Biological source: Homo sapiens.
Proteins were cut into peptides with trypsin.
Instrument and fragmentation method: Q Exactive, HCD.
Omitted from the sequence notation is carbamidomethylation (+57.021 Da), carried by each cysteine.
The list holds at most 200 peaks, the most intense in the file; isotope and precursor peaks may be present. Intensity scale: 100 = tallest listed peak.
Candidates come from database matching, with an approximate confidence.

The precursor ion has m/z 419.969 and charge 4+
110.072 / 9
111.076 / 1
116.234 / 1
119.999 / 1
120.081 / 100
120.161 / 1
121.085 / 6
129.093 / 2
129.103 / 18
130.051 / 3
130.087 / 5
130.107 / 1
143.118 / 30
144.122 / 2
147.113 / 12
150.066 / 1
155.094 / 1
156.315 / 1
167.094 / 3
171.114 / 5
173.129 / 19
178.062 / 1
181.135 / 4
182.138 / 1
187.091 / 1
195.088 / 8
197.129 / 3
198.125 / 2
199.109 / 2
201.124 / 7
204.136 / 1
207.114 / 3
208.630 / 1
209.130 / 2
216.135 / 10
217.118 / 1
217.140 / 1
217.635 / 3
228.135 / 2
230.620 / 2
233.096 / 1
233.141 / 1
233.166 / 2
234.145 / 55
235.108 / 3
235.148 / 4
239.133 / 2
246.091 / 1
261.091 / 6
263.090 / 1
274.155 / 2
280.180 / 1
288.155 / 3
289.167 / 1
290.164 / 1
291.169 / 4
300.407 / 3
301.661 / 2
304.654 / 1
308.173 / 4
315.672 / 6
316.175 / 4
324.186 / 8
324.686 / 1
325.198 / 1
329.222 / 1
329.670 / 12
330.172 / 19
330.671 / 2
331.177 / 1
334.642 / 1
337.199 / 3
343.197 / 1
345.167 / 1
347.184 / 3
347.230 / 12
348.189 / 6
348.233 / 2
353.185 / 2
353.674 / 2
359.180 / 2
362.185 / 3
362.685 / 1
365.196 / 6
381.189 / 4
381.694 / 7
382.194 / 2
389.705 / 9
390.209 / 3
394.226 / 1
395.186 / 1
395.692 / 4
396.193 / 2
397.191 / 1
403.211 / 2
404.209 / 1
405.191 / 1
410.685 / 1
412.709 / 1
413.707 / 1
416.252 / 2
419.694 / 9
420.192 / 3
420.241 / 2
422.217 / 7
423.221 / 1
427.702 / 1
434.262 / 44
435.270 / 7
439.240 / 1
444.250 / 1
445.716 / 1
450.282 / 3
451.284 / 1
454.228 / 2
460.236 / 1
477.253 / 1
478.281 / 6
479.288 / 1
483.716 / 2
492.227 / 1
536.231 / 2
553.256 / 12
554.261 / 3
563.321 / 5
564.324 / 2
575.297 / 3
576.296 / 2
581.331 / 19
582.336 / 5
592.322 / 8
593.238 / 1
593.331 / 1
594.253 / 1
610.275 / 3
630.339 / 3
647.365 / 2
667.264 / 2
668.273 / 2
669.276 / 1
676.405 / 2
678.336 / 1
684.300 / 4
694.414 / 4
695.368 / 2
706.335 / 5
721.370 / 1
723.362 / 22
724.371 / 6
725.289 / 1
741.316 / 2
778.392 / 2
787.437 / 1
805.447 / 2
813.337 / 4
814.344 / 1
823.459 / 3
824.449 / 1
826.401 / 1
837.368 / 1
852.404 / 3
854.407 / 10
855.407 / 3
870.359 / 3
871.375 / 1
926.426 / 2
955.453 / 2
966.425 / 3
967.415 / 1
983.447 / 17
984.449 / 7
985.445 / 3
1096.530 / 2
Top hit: GLGHINMMELFSISK, probability 99%
Modifications: none
Elemental formula: C74H121N19O21S2
Cleavages seen: 13 of 14
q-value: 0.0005
From protein: Phosphoenolpyruvate carboxykinase, cytosolic [GTP] (PCK1, P35558)
Location: 568-582
Residues the ladder does not order: G1-L2
Interpreted peaks: 147.113 is y1, 234.145 is y2, 347.230 is y3, 434.262 is y4, 217.635 is y4^2+, 581.331 is y5, 291.169 is y5^2+, 694.414 is y6, 823.459 is y7, 171.114 is b2, 228.135 is b3, 365.196 is b4, 478.281 is b5, 592.322 is b6, 723.362 is b7, 362.185 is b7^2+, 854.407 is b8, 427.702 is b8^2+, 983.447 is b9, 492.227 is b9^2+, 1096.530 is b10, 129.103 is y1-H2O, 130.087 is y1-NH3, 216.135 is y2-H2O, 217.118 is y2-NH3, 329.222 is y3-H2O, 416.252 is y4-H2O, 208.630 is y4-H2O^2+, 563.321 is y5-H2O, 676.405 is y6-H2O, 805.447 is y7-H2O, 347.184 is b4-H2O, 575.297 is b6-NH3, 288.155 is b6-NH3^2+, 706.335 is b7-NH3, 353.674 is b7-NH3^2+, 966.425 is b9-NH3, 483.716 is b9-NH3^2+, 143.118 is a2, 337.199 is a4, 450.282 is a5, 564.324 is a6, 695.368 is a7, 955.453 is a9, 167.094 is GH-CO internal, 173.129 is SI-CO internal, 195.088 is GH internal, 201.124 is SI internal, 207.114 is FS-CO internal, 233.096 is ME-CO internal, 235.108 is FS internal, 246.091 is NM internal, 261.091 is ME internal, 263.090 is MM internal, 308.173 is LGH internal, 422.217 is GHIN internal, 110.072 is H immonium, 120.081 is F immonium, 111.076 is H immonium isotope, 121.085 is F immonium isotope, 130.107 is y1-H2O isotope, 144.122 is a2 isotope, 217.140 is y2-H2O isotope, 235.148 is y2 isotope, 348.233 is y3 isotope, 362.685 is b7^2+ isotope, 423.221 is GHIN internal isotope, 435.270 is y4 isotope, 451.284 is a5 isotope, 479.288 is b5 isotope, 576.296 is b6-NH3 isotope, 582.336 is y5 isotope, 593.331 is b6 isotope, 724.371 is b7 isotope, 855.407 is b8 isotope, 984.449 is b9 isotope, 985.445 is b9 2nd isotope